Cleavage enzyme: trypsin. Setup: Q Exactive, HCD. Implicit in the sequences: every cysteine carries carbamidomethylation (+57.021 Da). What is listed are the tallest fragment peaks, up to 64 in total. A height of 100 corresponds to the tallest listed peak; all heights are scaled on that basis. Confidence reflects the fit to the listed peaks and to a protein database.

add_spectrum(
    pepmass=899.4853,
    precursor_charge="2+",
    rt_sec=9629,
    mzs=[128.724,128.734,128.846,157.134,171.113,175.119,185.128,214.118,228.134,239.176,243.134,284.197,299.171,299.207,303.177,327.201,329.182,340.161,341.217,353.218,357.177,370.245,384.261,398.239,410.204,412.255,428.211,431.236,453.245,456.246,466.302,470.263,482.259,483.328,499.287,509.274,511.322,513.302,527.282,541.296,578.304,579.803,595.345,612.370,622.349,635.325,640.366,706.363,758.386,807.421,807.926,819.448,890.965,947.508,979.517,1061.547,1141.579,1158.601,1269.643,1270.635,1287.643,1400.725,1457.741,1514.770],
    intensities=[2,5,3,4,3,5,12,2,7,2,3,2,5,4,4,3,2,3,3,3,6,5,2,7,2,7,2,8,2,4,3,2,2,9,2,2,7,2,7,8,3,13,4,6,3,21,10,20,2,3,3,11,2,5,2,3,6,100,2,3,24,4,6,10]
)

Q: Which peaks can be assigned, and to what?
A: y10 (1158.601), y11 (1287.643), y5 (635.325), y6 (706.363), y10++ (579.803), b2 (185.128), y7 (819.448), y14 (1514.770), b7 (640.366), a6 (483.328), y3 (431.236), b5 (398.239), int(AVG) (228.134), b6 (511.322), int(GGLE) (357.177), a7 (612.370), y10-NH3 (1141.579), y13 (1457.741), y1 (175.119), y8 (947.508), a5 (370.245), y12 (1400.725), y2 (303.177), a2 (157.134), int(PNQ) (340.161), y9 (1061.547), b7-H2O (622.349), y4 (578.304), b4 (341.217), y15++ 13C (807.926), int(VGGL) (327.201), int(LE) (243.134), int(AV) (171.113), y15++ (807.421), int(VGG) (214.118), b3 (284.197), b10 (979.517), int(PNQL) (453.245), y11-H2O (1269.643), p-NH3++ (890.965)

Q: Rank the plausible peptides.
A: LAVGGLEPNQLAGFQQR
Assignment confidence: confident
Close rivals: nothing close

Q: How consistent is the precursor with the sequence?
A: theoretical_mz=899.4839; error=+1.5 ppm.